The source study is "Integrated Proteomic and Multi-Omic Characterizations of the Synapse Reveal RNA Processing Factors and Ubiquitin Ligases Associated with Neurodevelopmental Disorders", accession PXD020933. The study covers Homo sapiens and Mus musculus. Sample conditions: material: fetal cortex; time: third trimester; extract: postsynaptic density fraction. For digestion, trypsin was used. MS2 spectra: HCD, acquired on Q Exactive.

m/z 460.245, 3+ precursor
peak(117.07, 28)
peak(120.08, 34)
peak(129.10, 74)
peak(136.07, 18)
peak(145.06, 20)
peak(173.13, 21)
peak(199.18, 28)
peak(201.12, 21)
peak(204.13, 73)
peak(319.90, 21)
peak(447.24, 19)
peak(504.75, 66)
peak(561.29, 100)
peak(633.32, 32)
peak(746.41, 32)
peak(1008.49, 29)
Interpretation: GSLLDFLKEGDGK
Probability: 99%
Molecular formula: C61H99N15O21
Share of listed intensity explained: 89%
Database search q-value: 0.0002
Peak annotations: {"y2": 204.13, "y8^2": 447.24, "y9": 1008.49, "y9^2": 504.75, "y10^2": 561.29, "b2": 145.06, "b6": 633.32, "b7": 746.41, "y1-18": 129.10, "a2": 117.07, "SL-28 internal": 173.13, "SL internal": 201.12, "imm(F)": 120.08}